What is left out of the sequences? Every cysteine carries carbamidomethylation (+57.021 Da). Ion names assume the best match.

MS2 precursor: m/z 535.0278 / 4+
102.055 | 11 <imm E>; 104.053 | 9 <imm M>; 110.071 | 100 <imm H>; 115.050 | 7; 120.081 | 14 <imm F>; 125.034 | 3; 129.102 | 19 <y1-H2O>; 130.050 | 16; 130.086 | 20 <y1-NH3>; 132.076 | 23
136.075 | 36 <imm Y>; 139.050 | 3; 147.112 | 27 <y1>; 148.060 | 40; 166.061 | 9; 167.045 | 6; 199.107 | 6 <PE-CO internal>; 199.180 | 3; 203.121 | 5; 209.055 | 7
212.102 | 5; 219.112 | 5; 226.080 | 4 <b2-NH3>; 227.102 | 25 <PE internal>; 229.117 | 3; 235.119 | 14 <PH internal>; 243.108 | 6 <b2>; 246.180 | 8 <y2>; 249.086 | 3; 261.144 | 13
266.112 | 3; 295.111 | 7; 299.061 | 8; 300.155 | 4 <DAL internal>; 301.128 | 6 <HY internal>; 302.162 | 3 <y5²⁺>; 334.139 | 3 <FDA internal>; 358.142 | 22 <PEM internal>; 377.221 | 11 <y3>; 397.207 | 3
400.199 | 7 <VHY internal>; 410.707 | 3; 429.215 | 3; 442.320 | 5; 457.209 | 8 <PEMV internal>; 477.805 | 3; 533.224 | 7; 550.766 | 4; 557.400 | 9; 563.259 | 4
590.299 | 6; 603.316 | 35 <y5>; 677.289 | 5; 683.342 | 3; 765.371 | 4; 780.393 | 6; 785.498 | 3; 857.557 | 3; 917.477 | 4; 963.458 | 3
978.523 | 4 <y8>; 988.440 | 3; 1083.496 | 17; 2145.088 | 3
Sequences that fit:
1. NQPHFDALVHYVIPEMVK	very likely
Monoisotopic mass: 2136.0826 Da
Precursor mass error: -0.3 ppm
Share of listed intensity explained: 59%
Bond coverage: 6 of 17
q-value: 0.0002
From protein: protein-glutamate O-methyltransferase (HMPREF9195_01479, A0AA87NST8)

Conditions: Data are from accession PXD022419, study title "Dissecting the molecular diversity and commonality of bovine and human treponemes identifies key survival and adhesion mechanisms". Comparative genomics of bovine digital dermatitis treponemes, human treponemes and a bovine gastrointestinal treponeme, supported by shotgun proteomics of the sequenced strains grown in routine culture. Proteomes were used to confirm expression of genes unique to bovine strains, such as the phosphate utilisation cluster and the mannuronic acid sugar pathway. Sample details: material: cell pellet. Cleavage enzyme: trypsin. Tandem mass spectra were obtained on Q Exactive.